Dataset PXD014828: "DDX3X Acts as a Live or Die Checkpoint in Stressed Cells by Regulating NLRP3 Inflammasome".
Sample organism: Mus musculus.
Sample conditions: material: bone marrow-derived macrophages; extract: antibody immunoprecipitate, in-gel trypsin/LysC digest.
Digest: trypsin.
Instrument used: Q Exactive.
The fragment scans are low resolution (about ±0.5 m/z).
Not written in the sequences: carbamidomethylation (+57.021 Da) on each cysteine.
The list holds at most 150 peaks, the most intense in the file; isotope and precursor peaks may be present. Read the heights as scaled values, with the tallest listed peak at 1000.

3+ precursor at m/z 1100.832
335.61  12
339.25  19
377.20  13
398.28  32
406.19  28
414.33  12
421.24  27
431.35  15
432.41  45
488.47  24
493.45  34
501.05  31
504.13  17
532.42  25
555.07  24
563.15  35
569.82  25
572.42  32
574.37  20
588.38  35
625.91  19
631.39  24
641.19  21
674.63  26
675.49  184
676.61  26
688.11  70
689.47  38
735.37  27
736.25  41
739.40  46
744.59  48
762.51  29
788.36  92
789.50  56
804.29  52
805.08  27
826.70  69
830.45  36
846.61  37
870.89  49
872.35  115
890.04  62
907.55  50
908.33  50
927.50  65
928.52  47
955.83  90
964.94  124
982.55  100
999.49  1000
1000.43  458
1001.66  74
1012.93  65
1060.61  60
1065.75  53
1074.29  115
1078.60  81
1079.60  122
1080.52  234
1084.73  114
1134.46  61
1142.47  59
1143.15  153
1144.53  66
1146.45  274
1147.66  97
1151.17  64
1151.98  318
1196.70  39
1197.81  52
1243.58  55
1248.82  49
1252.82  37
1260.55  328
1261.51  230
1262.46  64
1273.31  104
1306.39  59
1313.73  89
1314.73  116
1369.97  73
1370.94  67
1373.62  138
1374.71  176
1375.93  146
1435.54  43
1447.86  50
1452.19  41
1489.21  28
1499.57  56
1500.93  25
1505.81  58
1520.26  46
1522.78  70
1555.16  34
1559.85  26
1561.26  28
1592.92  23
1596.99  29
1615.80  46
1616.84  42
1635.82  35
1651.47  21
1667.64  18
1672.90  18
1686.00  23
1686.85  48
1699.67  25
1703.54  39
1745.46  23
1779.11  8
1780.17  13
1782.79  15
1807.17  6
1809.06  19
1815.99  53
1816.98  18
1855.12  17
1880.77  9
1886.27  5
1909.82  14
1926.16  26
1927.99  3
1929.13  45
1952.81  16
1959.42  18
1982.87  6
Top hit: ADNNFNKEQQ[+0.9840]NAFYEILNM[+15.9949]PNLNEEQR
Match probability: 25%
Not ruled out: ADNNFNKEQQN[+0.9840]AFYEILNM[+15.9949]PNLNEEQR 25%; ADNNFNKEQ[+0.9840]QNAFYEILNM[+15.9949]PNLNEEQR 20%; ADNN[+0.9840]FNKEQQNAFYEILNM[+15.9949]PNLNEEQR 10%
Precursor neutral mass: 3299.474 Da
Marked peaks (best match): 788.36: y6 | 999.49: y8 | 1146.45: y9 | 1260.55: y10 | 1373.62: y11 | 1615.80: y13 | 890.04: y14(2+) | 1500.93: y24(2+) | 804.29: b7 | 1522.78: b13 | 1151.98: b19(2+) | 1313.73: b22(2+) | 955.83: b16-18(2+) or b16-17(2+) | 789.50: y6+i | 1000.43: y8+i | 1261.51: y10+i | 1616.84: y13+i